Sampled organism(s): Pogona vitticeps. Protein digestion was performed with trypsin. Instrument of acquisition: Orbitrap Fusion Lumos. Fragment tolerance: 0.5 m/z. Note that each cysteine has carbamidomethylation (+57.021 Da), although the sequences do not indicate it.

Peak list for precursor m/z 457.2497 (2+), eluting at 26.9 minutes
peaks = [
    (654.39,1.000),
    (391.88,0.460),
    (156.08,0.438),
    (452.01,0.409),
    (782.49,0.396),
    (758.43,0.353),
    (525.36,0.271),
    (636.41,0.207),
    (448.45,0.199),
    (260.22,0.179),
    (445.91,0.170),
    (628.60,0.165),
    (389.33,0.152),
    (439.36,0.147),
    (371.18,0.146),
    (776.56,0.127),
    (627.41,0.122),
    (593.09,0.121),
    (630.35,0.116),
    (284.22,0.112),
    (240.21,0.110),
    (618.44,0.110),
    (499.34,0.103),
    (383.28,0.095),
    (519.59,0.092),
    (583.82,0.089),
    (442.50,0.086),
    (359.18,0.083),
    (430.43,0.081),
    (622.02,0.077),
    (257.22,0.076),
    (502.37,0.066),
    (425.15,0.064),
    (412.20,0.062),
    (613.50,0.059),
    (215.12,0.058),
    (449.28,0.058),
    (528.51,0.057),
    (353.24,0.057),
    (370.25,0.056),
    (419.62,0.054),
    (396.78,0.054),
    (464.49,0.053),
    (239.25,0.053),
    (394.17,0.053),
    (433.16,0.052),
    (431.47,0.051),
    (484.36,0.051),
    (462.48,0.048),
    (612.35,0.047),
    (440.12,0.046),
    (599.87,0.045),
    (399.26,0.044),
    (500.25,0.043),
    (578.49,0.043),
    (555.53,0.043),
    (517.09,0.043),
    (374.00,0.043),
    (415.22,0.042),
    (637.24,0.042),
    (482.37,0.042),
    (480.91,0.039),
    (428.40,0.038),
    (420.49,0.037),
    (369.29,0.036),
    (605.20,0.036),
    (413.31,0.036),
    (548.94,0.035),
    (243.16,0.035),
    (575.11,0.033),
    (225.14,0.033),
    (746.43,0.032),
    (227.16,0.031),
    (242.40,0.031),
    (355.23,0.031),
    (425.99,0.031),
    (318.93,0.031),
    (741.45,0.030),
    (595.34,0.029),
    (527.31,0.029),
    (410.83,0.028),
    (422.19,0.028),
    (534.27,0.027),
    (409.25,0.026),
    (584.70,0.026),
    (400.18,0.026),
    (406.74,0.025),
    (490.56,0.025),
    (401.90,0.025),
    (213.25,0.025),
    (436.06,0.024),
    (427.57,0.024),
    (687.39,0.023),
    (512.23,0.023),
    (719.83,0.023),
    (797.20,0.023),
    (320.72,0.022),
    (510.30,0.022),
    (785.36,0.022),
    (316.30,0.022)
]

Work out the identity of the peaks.
156.08  y1+ +H
284.22  y2+ +K
412.20  y3+ +Q
525.36  y4+ +L
654.39  y5+ +E
782.49  y6+ +K
391.88  y6++
260.22  b2+ +MK
389.33  b3+ +E
502.37  b4+ +L
630.35  b5+ +Q
758.43  b6+ +K
636.41  y5-H2O+
243.16  b2-NH3+
371.18  b3-H2O+
484.36  b4-H2O+
612.35  b5-H2O+
741.45  b6-NH3+
448.45  p-H2O++
637.24  y5-H2O+ iso1

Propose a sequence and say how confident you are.
1. MKELQKH (prob. 99%)

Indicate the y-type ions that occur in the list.
y1, y2, y3, y4, y5 and y6.

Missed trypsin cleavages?
2 left uncut: after K2 and K6.

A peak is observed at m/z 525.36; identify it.
m/z 525.36 represents y4+, namely the last 4 residues (LQKH), charge 1+.